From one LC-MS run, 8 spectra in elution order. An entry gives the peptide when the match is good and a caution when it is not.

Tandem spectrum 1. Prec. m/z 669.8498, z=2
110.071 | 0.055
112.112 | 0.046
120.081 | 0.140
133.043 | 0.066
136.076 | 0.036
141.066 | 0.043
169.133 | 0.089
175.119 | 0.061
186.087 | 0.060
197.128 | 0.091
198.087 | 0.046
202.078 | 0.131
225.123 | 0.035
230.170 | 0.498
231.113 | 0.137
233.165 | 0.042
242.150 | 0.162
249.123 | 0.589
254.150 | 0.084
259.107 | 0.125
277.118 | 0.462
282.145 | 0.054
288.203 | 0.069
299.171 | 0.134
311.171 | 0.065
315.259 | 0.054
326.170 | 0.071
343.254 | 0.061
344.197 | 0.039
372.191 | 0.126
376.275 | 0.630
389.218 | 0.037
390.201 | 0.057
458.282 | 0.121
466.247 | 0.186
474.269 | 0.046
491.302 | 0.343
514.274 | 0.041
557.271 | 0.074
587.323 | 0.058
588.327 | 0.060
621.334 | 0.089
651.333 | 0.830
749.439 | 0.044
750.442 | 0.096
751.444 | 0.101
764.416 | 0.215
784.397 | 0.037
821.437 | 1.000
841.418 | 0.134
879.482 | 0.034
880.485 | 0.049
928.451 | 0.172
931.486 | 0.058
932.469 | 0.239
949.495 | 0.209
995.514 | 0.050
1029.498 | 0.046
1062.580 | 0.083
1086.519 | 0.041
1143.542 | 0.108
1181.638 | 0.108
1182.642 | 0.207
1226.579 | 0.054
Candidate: EFLQGLC[Carbamidomethyl]DK[TMT6plex]
Match confidence: almost certain
Mods: carbamidomethylation on C7 and a TMT 6/10/11-plex tag on K9
Chemical formula: C56[13C]4H96N13[15N]O18S
Mass error: -0.1 ppm
Measured neutral mass: 1337.685 Da
Fragment annotation: 120.081 -> immonium F, 133.043 -> immonium C(cam), 186.087 -> int QG, 230.170 -> cleaved tag, 242.150 -> int LQ, 249.123 -> a2+, 259.107 -> b2-H2O+, 277.118 -> b2+, 299.171 -> int LQG, 372.191 -> b3-H2O+, 376.275 -> y1+, 389.218 -> int FLQ, 390.201 -> b3+, 466.247 -> y6-H2O++, 491.302 -> y2+, 557.271 -> b5-H2O+, 651.333 -> y3+, 764.416 -> y4+, 821.437 -> y5+, 931.486 -> y6-H2O+, 932.469 -> y6-NH3+, 949.495 -> y6+, 1062.580 -> y7+

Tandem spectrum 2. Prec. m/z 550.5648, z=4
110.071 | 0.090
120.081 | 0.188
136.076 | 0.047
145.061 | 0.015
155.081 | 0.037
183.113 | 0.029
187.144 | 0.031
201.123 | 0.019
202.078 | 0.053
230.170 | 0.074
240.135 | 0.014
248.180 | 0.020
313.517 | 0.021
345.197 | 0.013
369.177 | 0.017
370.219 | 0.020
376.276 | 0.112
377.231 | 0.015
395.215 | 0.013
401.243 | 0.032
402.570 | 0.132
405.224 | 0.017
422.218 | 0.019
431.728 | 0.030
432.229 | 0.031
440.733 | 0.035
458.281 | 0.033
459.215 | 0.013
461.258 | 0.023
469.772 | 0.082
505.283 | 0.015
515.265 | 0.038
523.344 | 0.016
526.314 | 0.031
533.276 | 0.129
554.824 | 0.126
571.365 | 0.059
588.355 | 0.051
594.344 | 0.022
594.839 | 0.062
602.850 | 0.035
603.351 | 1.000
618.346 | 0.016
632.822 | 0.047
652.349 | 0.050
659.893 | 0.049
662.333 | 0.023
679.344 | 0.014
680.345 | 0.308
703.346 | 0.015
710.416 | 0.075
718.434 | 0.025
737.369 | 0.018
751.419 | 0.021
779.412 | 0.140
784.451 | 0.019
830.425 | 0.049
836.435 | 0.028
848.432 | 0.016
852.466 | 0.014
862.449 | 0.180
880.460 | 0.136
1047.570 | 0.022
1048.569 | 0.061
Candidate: [TMT6plex]-DSTFVTIPGLHGRPDK[TMT6plex] as its M+1 isotope
Match confidence: almost certain
Mods: a TMT 6/10/11-plex tag on the N-terminus and a TMT 6/10/11-plex tag on K16
Chemical formula: C93[13C]8H162N24[15N]2O28
Measured neutral mass: 2198.230 Da (M+1 peak)
Fragment annotation: 110.071 -> immonium H, 120.081 -> immonium F, 155.081 -> int PG, 183.113 -> int VT-H2O, 201.123 -> int VT, 230.170 -> cleaved tag, 313.517 -> y6+++, 345.197 -> b1+, 370.219 -> y8+++, 376.276 -> y1+, 401.243 -> y5++, 402.570 -> y9+++, 405.224 -> int PGLH, 432.229 -> b2+, 461.258 -> y6-NH3++, 469.772 -> y6++, 505.283 -> a3+, 515.265 -> b3-H2O+, 526.314 -> y7++, 533.276 -> b3+, 554.824 -> y8++, 588.355 -> y3+, 594.344 -> y9-H2O++, 594.839 -> y9-NH3++, 603.351 -> y9++, 618.346 -> int PGLHGR, 652.349 -> a4+, 659.893 -> y10++, 662.333 -> b4-H2O+, 680.345 -> b4+, 710.416 -> y11++, 751.419 -> a5+, 779.412 -> b5+, 784.451 -> y5-NH3+, 852.466 -> a6+, 862.449 -> b6-H2O+, 880.460 -> b6+

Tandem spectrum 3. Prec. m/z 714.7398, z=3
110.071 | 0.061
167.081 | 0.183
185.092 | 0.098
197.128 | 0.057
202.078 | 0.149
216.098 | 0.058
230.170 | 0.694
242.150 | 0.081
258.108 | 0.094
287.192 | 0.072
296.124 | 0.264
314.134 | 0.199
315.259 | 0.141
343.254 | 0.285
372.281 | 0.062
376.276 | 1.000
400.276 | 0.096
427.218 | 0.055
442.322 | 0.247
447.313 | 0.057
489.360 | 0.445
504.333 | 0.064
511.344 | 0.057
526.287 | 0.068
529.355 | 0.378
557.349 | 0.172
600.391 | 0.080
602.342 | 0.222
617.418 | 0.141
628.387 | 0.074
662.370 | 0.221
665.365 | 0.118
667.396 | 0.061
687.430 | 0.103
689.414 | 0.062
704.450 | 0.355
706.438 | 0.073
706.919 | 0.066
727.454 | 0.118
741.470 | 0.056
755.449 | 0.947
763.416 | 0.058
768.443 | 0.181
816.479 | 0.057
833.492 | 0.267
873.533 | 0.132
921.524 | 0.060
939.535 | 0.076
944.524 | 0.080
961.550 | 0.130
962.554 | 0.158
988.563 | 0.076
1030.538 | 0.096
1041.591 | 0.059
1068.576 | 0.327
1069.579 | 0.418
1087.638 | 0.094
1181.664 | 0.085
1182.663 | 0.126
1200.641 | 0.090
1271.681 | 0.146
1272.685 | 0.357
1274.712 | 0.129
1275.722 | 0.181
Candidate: [TMT6plex]-IVSPEPSEIQQ[Deamidated]SQIK[TMT6plex]
Match confidence: almost certain
Mods: a TMT 6/10/11-plex tag on the N-terminus, deamidation on Q11 and a TMT 6/10/11-plex tag on K15
Chemical formula: C89[13C]8H162N20[15N]2O31
Mass error: -0.5 ppm
Measured neutral mass: 2141.198 Da
Fragment annotation: 167.081 -> int SP-H2O, 185.092 -> int SP, 216.098 -> int SQ, 230.170 -> cleaved tag, 242.150 -> int IQ, 258.108 -> int QQ[Deamidated], 296.124 -> int SPE-H2O, 314.134 -> int SPE, 315.259 -> a1+, 343.254 -> b1+, 376.276 -> y1+, 427.218 -> int PSEI, 442.322 -> b2+, 489.360 -> y2+, 511.344 -> b3-H2O+, 529.355 -> b3+, 600.391 -> y3-NH3+, 602.342 -> y8++, 617.418 -> y3+, 687.430 -> y4-NH3+, 704.450 -> y4+, 727.454 -> a5+, 755.449 -> b5+, 833.492 -> y5+, 921.524 -> b7-H2O+, 939.535 -> b7+, 944.524 -> y6-NH3+, 961.550 -> y6+, 962.554 -> y6+ 13C, 1068.576 -> b8+, 1069.579 -> b8+ 13C, 1181.664 -> b9+

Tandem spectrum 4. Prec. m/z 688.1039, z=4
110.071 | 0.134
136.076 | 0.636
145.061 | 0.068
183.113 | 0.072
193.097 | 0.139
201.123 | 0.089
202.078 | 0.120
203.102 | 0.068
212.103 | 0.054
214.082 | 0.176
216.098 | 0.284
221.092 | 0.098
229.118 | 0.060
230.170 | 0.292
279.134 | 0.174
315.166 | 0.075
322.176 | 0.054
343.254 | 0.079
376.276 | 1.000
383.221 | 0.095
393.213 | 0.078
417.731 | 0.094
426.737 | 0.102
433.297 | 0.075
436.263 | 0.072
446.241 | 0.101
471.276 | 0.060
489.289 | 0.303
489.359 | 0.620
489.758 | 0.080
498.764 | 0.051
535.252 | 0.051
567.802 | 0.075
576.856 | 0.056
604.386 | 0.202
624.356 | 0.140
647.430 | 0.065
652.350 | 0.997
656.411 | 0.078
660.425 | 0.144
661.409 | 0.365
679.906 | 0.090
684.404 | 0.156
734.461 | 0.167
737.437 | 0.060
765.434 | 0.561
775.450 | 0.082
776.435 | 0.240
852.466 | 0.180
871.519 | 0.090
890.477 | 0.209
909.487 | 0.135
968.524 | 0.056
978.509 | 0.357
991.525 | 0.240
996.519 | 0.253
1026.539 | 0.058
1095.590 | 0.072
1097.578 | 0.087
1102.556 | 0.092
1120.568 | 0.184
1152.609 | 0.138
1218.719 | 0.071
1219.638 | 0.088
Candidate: [TMT6plex]-GTTYLSGSVGYSQVETNN[Deamidated]GN[Deamidated]LK[TMT6plex]
Match confidence: highly likely
Could also be: [TMT6plex]-GTTYLSGSVGYSQVETN[Deamidated]NGN[Deamidated]LK[TMT6plex], less likely
Same sequence; the site is what is uncertain.
Mods: a TMT 6/10/11-plex tag on the N-terminus, deamidation on N18, deamidation on N20 and a TMT 6/10/11-plex tag on K22
Chemical formula: C113[13C]8H191N27[15N]2O43
Mass error: +0.2 ppm
Measured neutral mass: 2748.386 Da
Fragment annotation, assuming the first: 136.076 -> immonium Y, 145.061 -> int SG, 183.113 -> int LS-H2O, 193.097 -> int GY-CO, 201.123 -> int LS, 203.102 -> int TT, 216.098 -> int SQ, 221.092 -> int GY, 229.118 -> int VE, 230.170 -> cleaved tag, 315.166 -> int SQV, 376.276 -> y1+, 471.276 -> b3-H2O+, 489.289 -> b3+, 489.359 -> y2+, 604.386 -> y3+, 624.356 -> a4+, 652.350 -> b4+, 661.409 -> y4+, 737.437 -> a5+, 765.434 -> b5+, 776.435 -> y5+, 852.466 -> b6+, 890.477 -> y6+, 909.487 -> b7+, 968.524 -> a8+, 978.509 -> b8-H2O+, 991.525 -> y7+, 996.519 -> b8+, 1095.590 -> b9+, 1102.556 -> y8-H2O+, 1120.568 -> y8+, 1152.609 -> b10+, 1219.638 -> y9+

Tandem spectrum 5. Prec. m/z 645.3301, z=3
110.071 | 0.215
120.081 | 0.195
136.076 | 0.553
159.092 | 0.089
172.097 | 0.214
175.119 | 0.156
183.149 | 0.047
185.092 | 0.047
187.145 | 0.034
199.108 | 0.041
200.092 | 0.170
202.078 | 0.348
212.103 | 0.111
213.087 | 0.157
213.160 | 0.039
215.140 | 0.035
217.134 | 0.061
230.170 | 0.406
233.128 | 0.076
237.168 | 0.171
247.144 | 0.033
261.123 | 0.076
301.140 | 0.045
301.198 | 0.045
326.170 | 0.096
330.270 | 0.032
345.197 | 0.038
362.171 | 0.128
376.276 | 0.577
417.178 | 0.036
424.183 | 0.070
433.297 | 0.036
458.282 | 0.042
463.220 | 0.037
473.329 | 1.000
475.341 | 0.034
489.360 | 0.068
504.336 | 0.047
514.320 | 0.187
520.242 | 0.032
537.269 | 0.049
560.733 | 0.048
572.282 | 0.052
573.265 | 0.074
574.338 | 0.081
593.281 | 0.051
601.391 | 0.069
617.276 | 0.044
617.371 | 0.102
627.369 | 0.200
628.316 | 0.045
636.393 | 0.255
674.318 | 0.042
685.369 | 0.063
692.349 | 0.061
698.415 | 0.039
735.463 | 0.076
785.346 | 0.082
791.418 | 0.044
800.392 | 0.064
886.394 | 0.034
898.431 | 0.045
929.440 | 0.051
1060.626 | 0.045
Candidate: [TMT6plex]-EM[Oxidation]SVVTIEDIYAYR
Match confidence: highly likely
Mods: a TMT 6/10/11-plex tag on the N-terminus and oxidation on M2
Chemical formula: C83[13C]4H137N18[15N]O28S
Mass error: -1.1 ppm
Measured neutral mass: 1932.968 Da
Fragment annotation: 136.076 -> immonium Y, 175.119 -> y1+, 230.170 -> cleaved tag, 572.282 -> y4+, 593.281 -> b3+, 685.369 -> y5+, 692.349 -> b4+, 791.418 -> b5+, 800.392 -> y6+, 929.440 -> y7+

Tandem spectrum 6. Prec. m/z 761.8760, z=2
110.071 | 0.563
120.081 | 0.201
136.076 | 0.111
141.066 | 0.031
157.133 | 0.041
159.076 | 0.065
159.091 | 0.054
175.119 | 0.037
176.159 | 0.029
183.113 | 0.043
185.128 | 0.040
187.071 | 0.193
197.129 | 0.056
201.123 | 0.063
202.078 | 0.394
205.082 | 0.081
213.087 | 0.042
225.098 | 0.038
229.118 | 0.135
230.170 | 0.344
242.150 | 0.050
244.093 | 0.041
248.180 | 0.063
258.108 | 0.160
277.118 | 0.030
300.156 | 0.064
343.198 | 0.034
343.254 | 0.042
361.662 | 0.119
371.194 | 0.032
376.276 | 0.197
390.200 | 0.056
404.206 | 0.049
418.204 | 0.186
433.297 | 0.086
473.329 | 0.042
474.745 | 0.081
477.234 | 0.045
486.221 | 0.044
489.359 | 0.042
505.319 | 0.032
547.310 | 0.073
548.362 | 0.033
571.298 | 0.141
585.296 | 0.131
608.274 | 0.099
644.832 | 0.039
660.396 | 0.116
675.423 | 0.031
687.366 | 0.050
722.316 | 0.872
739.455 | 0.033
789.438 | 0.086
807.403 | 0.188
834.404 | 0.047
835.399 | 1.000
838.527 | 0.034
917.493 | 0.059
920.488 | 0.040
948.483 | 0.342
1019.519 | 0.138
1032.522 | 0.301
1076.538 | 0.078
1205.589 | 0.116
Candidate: [TMT6plex]-C[Carbamidomethyl]SMNIIAGELDA
Match confidence: almost certain
Mods: a TMT 6/10/11-plex tag on the N-terminus and carbamidomethylation on C1
Chemical formula: C60[13C]4H108N15[15N]O22S2
Mass error: +0.3 ppm
Measured neutral mass: 1521.737 Da
Specificity: one end was not made by the enzyme
Fragment annotation: 187.071 -> y2-H2O+, 205.082 -> y2+, 230.170 -> cleaved tag, 242.150 -> int IAG, 258.108 -> int AGE, 300.156 -> y3-H2O+, 371.194 -> int IAGE, 390.200 -> b1+, 477.234 -> b2+, 486.221 -> y5-H2O+, 608.274 -> b3+, 722.316 -> b4+, 807.403 -> a5+, 835.399 -> b5+, 920.488 -> a6+, 948.483 -> b6+, 1019.519 -> b7+, 1076.538 -> b8+, 1205.589 -> b9+

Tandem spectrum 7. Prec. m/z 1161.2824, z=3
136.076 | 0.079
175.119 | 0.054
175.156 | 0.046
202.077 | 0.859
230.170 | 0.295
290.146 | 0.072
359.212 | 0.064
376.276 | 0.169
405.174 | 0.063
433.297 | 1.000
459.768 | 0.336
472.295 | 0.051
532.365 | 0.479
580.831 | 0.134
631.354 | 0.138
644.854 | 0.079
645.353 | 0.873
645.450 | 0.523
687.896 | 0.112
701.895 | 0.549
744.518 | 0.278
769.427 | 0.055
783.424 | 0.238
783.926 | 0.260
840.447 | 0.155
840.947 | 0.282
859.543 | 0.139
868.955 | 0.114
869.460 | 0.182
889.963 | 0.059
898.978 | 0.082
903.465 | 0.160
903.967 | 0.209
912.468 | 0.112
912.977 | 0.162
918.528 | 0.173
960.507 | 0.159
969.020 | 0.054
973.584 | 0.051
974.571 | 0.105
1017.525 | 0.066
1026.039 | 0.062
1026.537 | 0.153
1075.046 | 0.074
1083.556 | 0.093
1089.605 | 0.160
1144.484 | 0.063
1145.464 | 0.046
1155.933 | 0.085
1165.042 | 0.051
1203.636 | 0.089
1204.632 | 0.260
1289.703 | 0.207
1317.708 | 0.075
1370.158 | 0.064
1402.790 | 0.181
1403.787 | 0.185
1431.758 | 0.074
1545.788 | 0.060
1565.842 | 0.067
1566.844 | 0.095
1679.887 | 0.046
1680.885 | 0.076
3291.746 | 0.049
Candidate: [TMT6plex]-EK[TMT6plex]SDLEEIYNGSLNNLDDN[Deamidated]DVLVGK[TMT6plex]
Match confidence: highly likely
Mods: a TMT 6/10/11-plex tag on the N-terminus, a TMT 6/10/11-plex tag on K2, deamidation on N19 and a TMT 6/10/11-plex tag on K25
Chemical formula: C142[13C]12H248N33[15N]3O54
Mass error: +5.0 ppm
Measured neutral mass: 3480.825 Da
Fragment annotation: 136.076 -> immonium Y, 230.170 -> cleaved tag, 359.212 -> b1+, 376.276 -> y1+, 433.297 -> y2+, 459.768 -> b4++, 532.365 -> y3+, 580.831 -> b6++, 645.353 -> b7++, 645.450 -> y4+, 701.895 -> b8++, 744.518 -> y5+, 783.424 -> b9++, 783.926 -> b9++ 13C, 840.447 -> b10++, 840.947 -> b10++ 13C, 859.543 -> y6+, 868.955 -> b11++, 869.460 -> b11++ 13C, 903.465 -> b12-H2O++, 903.967 -> b12-NH3++, 912.468 -> b12++, 912.977 -> b12++ 13C, 918.528 -> b4+, 960.507 -> b13-NH3++, 969.020 -> b13++, 974.571 -> y7+, 1017.525 -> b14-NH3++, 1026.039 -> b14++, 1089.605 -> y8+, 1204.632 -> y9+, 1289.703 -> b7+, 1317.708 -> y10+, 1402.790 -> b8+, 1403.787 -> b8+ 13C, 1431.758 -> y11+, 1545.788 -> y12+, 1565.842 -> b9+, 1566.844 -> b9+ 13C, 1679.887 -> b10+, 1680.885 -> b10+ 13C

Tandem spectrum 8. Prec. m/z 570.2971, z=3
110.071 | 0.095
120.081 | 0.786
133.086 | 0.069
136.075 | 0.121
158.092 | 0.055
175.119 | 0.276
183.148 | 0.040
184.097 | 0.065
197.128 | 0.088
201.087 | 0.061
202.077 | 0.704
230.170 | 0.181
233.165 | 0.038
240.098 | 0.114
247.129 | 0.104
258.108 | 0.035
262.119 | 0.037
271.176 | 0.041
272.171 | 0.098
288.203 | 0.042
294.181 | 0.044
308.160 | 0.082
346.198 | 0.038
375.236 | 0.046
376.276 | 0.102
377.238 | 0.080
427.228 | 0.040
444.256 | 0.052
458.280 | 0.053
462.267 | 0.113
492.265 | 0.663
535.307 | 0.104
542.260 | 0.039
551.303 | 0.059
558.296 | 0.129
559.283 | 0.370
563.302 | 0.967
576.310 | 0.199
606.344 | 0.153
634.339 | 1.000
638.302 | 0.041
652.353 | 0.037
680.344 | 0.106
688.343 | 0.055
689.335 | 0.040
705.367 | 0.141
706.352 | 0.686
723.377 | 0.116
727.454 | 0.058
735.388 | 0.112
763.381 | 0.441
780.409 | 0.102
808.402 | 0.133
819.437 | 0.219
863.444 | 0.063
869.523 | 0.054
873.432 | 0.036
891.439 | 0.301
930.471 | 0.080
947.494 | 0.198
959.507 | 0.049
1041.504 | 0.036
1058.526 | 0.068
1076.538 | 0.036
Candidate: not identified
Measured neutral mass: 1707.869 Da

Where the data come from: The material is from Chryseobacterium sp. P567. Recorded for this sample: strain: WX1; material: cells; time: 24 h; medium: doxycycline degradation medium. The protease used was trypsin. Peptides were fragmented with HCD and the spectra were recorded on Orbitrap Exploris 480.